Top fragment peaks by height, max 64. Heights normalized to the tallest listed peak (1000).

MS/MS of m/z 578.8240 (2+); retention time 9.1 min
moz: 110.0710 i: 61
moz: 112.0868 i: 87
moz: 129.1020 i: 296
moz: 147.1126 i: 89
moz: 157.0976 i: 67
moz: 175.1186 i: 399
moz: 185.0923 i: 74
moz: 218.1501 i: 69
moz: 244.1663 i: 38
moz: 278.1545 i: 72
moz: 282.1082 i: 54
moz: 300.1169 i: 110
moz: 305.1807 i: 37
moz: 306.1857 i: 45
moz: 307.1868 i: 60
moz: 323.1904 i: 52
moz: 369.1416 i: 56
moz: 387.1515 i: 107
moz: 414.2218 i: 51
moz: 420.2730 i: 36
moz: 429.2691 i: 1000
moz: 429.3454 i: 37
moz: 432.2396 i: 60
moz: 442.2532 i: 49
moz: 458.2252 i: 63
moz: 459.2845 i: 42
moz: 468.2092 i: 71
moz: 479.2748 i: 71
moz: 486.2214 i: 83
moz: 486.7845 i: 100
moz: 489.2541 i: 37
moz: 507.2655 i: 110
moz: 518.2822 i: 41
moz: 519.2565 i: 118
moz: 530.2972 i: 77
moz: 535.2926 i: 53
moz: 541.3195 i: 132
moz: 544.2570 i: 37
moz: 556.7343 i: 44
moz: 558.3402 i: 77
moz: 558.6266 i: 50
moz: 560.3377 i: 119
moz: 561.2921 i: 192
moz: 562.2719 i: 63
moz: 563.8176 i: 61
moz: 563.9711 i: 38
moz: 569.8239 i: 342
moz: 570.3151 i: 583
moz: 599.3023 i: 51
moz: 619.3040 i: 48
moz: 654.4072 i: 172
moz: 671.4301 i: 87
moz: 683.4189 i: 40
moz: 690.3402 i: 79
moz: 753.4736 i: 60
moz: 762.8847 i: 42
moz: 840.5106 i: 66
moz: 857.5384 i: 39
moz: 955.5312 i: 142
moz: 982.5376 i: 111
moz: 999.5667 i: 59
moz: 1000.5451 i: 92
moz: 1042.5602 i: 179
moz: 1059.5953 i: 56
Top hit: PSDSVIVQRR, probability 99%
PTMs: none
Elemental formula: C48H85N17O16
Calculated mass: 1155.6360 Da
Precursor error: -2.2 ppm
Explained intensity: 65%
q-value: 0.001
From protein: Large ribosomal subunit protein uL2 (rplB, B2UMT7)
Order not fixed by the main ion series: Q8-R9
Assignments:
y7++: 429.2691
parent-NH3++: 570.3151
y1: 175.1186
parent-H2O++: 569.8239
y9-NH3: 1042.5602
y5-NH3: 654.4072
y8-NH3: 955.5312
y4-NH3: 541.3195
b9: 982.5376
b3: 300.1169
b4: 387.1515
y8++: 486.7845
Imm-R-NH3: 112.0868
y5: 671.4301
b5: 486.2214
y9++: 530.2972
y4: 558.3402
b2: 185.0923
b5-H2O: 468.2092
a2: 157.0976
y7-NH3: 840.5106
a5: 458.2252
y6-NH3: 753.4736
y9: 1059.5953
b4-H2O: 369.1416
b3-H2O: 282.1082
b6: 599.3023
y3-NH3: 442.2532
y3: 459.2845
y7: 857.5384

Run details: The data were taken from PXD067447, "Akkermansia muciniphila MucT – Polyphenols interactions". The biological material was derived from Akkermansia muciniphila ATCC BAA-835. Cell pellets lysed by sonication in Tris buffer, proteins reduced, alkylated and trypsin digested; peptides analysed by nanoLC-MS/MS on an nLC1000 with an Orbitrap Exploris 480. The enzyme used for digestion was trypsin. Spectra were acquired by HCD fragmentation; the instrument was Orbitrap Exploris 480.